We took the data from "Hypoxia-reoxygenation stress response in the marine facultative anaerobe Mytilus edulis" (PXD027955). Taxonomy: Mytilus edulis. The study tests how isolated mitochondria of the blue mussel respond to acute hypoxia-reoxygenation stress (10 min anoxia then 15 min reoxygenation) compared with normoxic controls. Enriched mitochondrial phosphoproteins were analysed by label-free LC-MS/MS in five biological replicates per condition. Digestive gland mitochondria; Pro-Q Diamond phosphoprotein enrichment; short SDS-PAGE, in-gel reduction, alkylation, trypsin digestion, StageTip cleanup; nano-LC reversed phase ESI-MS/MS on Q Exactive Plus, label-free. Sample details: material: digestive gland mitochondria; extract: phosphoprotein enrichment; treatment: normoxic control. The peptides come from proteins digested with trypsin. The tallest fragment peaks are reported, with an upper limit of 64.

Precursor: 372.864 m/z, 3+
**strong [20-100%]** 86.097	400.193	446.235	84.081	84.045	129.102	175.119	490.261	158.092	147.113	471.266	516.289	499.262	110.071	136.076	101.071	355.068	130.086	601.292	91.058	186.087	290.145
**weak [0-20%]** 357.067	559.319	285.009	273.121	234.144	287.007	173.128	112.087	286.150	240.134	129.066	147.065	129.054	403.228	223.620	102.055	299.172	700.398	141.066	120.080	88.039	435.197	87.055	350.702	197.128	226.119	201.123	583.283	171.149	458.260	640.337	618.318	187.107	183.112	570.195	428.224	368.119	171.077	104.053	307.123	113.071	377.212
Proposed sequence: RENVQSIDR (confident)
Modifications: none
Chemical formula: C44H77N17O17
Monoisotopic mass: 1115.5683 Da
Matched intensity: 45%
Backbone bonds with an ion: 7 of 8
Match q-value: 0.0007
Protein: TROVE2 (MEDL_36959, A0A8S3ST50)
Residues: 63-71
Organism: Mytilus edulis
Assignments: y1 175.119 | y2 290.145 | y3 403.228 | y4 490.261 | y5 618.318 | b2 286.150 | b3 400.193 | b4 499.262 | y1-NH3 158.092 | y2-NH3 273.121 | y5-NH3 601.292 | a4 471.266 | E-H2O immonium 84.045 | L/I immonium 86.097 | N immonium 87.055 | D immonium 88.039 | Q immonium 101.071 | E immonium 102.055 | R-NH3 immonium 112.087